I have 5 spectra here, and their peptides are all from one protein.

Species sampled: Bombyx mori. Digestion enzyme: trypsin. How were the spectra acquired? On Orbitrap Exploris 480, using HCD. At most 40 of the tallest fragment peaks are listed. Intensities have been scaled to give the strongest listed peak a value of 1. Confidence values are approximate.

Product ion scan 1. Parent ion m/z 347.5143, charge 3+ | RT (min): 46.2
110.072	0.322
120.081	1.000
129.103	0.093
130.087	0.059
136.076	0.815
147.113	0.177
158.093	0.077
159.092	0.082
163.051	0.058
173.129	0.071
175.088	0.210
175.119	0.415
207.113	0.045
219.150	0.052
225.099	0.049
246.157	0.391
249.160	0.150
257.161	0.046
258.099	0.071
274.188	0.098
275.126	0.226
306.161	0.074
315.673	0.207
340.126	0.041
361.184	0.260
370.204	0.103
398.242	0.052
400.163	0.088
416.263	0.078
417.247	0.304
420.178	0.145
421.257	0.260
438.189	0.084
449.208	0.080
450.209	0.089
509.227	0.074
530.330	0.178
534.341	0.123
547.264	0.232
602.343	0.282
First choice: VDSHWQLR [0.99]
Peaks accounted for: y1 = 175.12 | y3 = 416.26 | y4 = 602.34 | y5^2 = 370.20 | y1-NH3 = 158.09 | Imm-H = 110.07 | Imm-W = 159.09
Another precursor seems to contribute: HHYALFVR (3+), giving y2 = 274.19 | b2 = 275.13 | y3 = 421.26 | b3 = 438.19 | b4 = 509.23 | y4 = 534.34

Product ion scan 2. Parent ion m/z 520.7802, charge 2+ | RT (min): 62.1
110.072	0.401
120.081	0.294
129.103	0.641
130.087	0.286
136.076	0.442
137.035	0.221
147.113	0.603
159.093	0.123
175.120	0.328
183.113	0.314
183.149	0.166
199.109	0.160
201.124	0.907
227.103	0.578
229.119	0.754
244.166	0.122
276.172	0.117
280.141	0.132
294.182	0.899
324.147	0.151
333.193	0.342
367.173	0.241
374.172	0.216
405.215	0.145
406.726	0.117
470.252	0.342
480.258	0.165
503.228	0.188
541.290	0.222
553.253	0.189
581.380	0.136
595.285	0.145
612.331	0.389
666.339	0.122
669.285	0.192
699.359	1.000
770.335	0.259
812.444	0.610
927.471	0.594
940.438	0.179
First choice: LDLSAAHWK [0.99]
Peaks accounted for: y1 = 147.11 | y2 = 333.19 | y3 = 470.25 | y4 = 541.29 | y5 = 612.33 | y6 = 699.36 | y7 = 812.44 | y7^2 = 406.73 | y8 = 927.47 | b2 = 229.12 | y1-H2O = 129.10 | y1-NH3 = 130.09 | a2 = 201.12 | int(AAH) = 280.14 | int(HW) = 324.15 | int(SAAH) = 367.17 | Imm-H = 110.07 | Imm-W = 159.09

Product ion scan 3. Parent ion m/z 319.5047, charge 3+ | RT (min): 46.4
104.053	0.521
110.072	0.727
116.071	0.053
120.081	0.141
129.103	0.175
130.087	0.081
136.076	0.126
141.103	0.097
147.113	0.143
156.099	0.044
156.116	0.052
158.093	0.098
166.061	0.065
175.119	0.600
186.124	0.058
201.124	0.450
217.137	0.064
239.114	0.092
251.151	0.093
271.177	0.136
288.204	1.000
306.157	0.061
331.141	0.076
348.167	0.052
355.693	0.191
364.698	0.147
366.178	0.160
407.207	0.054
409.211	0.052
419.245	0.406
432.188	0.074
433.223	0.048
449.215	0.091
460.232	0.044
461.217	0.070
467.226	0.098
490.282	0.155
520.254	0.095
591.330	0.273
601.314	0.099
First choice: DIHTAMLR [0.99]
Peaks accounted for: y1 = 175.12 | y2 = 288.20 | y3 = 419.25 | y4 = 490.28 | y5 = 591.33 | y6^2 = 364.70 | b3 = 366.18 | b4 = 467.23 | y1-NH3 = 158.09 | y2-NH3 = 271.18 | y6-H2O^2 = 355.69 | b3-H2O = 348.17 | b4-H2O = 449.22 | b5-H2O = 520.25 | a2 = 201.12 | int(HT) = 239.11 | int(IH) = 251.15 | Imm-M = 104.05 | Imm-H = 110.07

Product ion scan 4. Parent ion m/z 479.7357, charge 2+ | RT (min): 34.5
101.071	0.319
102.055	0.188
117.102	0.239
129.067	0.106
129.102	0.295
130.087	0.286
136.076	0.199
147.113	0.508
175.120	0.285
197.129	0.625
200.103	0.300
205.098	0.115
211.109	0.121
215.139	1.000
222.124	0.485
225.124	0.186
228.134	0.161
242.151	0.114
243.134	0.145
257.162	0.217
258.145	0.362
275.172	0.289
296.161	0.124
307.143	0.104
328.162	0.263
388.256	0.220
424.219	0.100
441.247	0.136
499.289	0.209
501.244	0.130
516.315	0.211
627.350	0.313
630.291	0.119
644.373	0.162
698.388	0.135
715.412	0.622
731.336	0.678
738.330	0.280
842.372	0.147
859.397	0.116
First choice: VQTEYYR [0.99]
Peaks accounted for: y1 = 175.12 | y3 = 501.24 | y4 = 630.29 | y5 = 731.34 | y6 = 859.40 | b2 = 228.13 | y6-NH3 = 842.37 | b2-NH3 = 211.11 | Imm-Q = 101.07 | Imm-E = 102.06 | Imm-Y = 136.08

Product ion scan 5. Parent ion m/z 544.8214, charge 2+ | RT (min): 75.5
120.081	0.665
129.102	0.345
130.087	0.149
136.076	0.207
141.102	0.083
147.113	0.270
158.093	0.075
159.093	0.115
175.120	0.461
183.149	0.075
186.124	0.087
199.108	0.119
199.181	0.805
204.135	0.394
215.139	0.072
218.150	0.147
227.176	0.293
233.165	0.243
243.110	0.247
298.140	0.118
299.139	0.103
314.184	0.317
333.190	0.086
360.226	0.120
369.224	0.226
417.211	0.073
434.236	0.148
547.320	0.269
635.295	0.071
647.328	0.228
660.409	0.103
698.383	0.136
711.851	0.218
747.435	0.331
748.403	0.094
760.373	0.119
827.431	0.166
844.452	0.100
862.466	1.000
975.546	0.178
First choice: IIDSLLTSAR [0.99]
Peaks accounted for: y1 = 175.12 | y3 = 333.19 | y4 = 434.24 | y5 = 547.32 | y6 = 660.41 | y7 = 747.44 | y8 = 862.47 | y9 = 975.55 | b2 = 227.18 | y1-NH3 = 158.09 | y4-NH3 = 417.21 | y8-H2O = 844.45 | a2 = 199.18 | int(LT) = 215.14

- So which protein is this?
  beta-mannosidase (A0A8R1WI97).

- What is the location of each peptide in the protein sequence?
  LDLSAAHWK (26-34), VDSHWQLR (227-234), IIDSLLTSAR (386-395), DIHTAMLR (396-403), VQTEYYR (645-651).

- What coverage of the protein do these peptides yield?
  Out of 888 residues, 42; that is 5%.